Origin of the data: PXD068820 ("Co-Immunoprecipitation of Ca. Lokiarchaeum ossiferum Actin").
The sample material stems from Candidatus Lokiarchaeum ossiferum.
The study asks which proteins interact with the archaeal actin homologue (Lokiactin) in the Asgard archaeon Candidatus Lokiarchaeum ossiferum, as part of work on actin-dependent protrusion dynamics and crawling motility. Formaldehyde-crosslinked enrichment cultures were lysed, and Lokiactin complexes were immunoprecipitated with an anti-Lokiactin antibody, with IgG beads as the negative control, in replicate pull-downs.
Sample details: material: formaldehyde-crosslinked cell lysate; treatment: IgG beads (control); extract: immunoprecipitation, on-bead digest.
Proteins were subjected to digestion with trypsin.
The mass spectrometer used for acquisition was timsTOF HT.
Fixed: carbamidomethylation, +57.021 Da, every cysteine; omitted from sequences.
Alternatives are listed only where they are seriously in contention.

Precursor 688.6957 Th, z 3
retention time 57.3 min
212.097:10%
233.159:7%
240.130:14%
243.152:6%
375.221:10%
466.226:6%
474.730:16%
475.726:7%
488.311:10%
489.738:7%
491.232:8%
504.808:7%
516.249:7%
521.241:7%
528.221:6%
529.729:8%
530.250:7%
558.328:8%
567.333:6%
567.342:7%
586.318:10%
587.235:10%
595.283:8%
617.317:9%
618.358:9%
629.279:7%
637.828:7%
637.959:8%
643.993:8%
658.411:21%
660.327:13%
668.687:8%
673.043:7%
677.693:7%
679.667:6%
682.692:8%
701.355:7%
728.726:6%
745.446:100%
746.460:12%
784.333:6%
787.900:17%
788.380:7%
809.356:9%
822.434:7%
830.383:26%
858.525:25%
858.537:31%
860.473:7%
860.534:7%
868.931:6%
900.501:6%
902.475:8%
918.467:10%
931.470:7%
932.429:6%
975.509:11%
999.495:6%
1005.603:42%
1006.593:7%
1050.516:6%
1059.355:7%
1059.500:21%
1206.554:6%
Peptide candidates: {"KEGASLDETQFISGLILDK": "very strong, 99%"}
Theoretical neutral mass: 2063.0787 Da | Source protein: Thermosome subunit alpha (NEF87_003649, A0ABY6HV21)
Peaks accounted for: 240.13 = b2-18, 375.22 = y3, 466.23 = b9^2, 488.31 = y4, 521.24 = b10-18^2, 530.25 = b10^2, 558.33 = y10-18^2, 567.33 = y10^2, 586.32 = b6, 595.28 = b11-17^2, 658.41 = y6, 660.33 = b12^2, 682.69 = precursor-18^3, 701.36 = b7, 745.45 = y7, 830.38 = b8, 858.53 = y8, 1005.60 = y9, 1059.50 = b10, 1206.55 = b11